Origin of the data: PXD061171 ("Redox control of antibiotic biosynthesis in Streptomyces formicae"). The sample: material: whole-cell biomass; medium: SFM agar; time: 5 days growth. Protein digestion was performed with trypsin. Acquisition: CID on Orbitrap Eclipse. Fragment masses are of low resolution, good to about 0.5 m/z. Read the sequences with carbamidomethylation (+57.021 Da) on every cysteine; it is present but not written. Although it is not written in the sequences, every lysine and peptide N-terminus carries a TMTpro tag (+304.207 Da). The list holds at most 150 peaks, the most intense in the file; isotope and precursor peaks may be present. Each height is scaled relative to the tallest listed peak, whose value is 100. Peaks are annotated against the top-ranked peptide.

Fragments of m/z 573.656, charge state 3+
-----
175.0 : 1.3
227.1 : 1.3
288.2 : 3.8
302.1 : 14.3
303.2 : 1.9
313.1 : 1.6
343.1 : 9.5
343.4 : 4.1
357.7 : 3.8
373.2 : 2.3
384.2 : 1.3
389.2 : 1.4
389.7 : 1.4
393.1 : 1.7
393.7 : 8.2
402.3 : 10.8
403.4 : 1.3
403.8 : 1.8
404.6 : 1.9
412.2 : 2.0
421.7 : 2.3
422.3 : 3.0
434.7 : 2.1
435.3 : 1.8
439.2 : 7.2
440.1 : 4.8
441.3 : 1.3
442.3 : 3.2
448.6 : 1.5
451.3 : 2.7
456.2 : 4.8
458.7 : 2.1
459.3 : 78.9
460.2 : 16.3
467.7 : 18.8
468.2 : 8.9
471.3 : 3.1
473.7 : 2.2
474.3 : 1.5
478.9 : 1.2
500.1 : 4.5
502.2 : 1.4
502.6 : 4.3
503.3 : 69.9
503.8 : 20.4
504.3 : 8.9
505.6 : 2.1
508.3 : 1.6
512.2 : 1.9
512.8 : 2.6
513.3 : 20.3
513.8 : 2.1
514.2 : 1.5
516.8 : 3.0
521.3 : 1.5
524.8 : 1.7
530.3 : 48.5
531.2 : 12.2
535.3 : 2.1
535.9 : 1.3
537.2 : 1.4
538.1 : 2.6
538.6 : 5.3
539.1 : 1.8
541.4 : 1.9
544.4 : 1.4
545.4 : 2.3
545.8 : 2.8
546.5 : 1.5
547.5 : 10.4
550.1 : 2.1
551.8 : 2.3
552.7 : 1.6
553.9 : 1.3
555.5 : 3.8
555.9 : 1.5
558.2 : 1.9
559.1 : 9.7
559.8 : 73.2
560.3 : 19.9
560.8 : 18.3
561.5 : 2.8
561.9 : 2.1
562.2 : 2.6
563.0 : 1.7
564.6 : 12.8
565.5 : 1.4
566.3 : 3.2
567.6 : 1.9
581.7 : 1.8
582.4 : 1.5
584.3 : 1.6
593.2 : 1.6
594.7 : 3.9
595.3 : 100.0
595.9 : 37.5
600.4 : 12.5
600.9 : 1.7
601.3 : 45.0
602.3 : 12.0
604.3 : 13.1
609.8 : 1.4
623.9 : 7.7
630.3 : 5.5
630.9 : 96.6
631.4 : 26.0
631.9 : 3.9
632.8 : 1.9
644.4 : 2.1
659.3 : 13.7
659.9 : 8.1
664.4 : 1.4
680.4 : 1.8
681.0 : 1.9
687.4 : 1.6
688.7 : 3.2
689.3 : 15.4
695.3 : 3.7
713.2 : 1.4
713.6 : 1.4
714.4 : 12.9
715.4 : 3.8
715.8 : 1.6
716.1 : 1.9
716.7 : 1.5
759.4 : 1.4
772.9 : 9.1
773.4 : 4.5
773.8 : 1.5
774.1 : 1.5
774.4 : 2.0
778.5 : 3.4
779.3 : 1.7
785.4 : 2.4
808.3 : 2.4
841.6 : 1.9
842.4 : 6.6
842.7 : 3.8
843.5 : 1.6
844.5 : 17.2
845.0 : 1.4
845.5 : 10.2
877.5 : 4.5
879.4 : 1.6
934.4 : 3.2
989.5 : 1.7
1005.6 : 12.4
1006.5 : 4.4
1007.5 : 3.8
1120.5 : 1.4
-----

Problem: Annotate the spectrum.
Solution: 288.2 y2, 402.3 y3, 459.3 y4, 530.3 y5, 601.3 y6, 714.4 y7, 357.7 y7^2, 785.4 y8, 393.7 y8^2, 421.7 y9^2, 471.3 y10^2, 778.5 b4, 877.5 b5, 467.7 b6^2, 1005.6 b7, 559.8 b8^2, 595.3 b9^2, 630.9 b10^2, 659.3 b11^2, 772.9 b13^2, 442.3 y4-NH3, 513.3 y5-NH3, 503.3 b7^2 or b2, 403.4 y3 iso1, 460.2 y4 iso1, 531.2 y5 iso1, 602.3 y6 iso1, 715.4 y7 iso1, 1006.5 b7 iso1

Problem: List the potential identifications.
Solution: VVDCVGALAAGNLR, probability 99%

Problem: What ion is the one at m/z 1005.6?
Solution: For m/z 1005.6, the assignment is b7: the first 7 residues (VVDCVGA), charge 1+.